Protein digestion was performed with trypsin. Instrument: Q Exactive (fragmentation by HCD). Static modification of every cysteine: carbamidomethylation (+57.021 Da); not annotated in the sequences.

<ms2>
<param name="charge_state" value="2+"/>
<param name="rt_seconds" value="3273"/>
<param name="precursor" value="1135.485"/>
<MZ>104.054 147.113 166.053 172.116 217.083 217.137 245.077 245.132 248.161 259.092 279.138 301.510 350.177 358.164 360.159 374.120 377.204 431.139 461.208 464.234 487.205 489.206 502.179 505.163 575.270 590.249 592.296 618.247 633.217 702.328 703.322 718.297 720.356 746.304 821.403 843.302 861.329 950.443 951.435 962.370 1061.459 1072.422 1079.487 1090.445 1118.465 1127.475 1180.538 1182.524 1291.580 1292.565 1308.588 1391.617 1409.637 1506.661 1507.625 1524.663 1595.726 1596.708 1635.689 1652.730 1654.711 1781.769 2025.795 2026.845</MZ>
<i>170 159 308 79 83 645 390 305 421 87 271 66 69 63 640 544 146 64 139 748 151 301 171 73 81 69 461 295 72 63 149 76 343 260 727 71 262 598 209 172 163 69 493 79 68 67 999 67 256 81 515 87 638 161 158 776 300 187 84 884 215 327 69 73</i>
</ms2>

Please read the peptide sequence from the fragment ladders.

The precursor ion (m/z 1135.485, charge 2+) has a neutral mass of 2268.955 Da.

Series: y; read from: C-terminus; start: water plus a proton (19.018):
y1 147.113: +128.095 = K
y2 248.161: +101.048 = T
y3 377.204: +129.043 = E
y4 464.234: +87.030 = S
y5 592.296: +128.062 = Q
y6 720.356: +128.060 = Q
y7 821.403: +101.047 = T
y8 950.443: +129.040 = E
y9 1079.487: +129.044 = E
y10 1180.538: +101.051 = T
y11 1308.588: +128.050 = Q
y12 1409.637: +101.049 = T
y13 1524.663: +115.026 = D
y 1652.730: +128.067 = possibly Q, or A + G (order not shown)
y 1781.769: +129.039 = E
From: last y ion; to: whole peptide (MH+); difference: 488.19 = an unassigned stretch

b series from the N-terminal end, starting value H+ (1.007):
b2 245.132: +244.125 = possibly F + P, or L/I + M (order not shown)
b3 360.159: +115.027 = D
b4 489.206: +129.047 = E
b5 618.247: +129.041 = E
b 746.304: +128.057 = possibly Q, or A + G (order not shown)
b 861.329: +115.025 = D
b 962.370: +101.041 = T
b 1090.445: +128.075 = Q

Putting the steps together: (244.125 Da)DEE(128.057 Da)DTQTEETQQSETK. This is not a full sequence.

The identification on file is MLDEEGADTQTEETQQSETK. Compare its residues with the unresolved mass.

- ML: calculated 244.125, observed 244.125
- GA: calculated 128.059, observed 128.057
Its calculated mass is 2268.954 Da, and the precursor gives 2268.955.

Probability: 99%
Peak assignments:
Imm-M 104.054
y1 147.113
internal DT 217.083
a2 217.137
internal DE 245.077
b2 245.132
y2 248.161
internal EE 259.092
internal LDE 358.164
b3 360.159
internal DEE 374.120
y3 377.204
internal DEEG 431.139
a4 461.208
y4 464.234
internal LDEE 487.205
b4 489.206
y5-NH3 575.270
a5 590.249
y5 592.296
b5 618.247
y6-NH3 703.322
y6 720.356
b7 746.304
y7 821.403
b8 861.329
y8 950.443
b9 962.370
b10-H2O 1072.422
y9 1079.487
b10 1090.445
y10 1180.538
y11-NH3 1291.580
y11 1308.588
y12-H2O 1391.617
y12 1409.637
y13-H2O 1506.661
y13-NH3 1507.625
y13 1524.663
y14 1595.726
y15-NH3 1635.689
y15 1652.730
y16 1781.769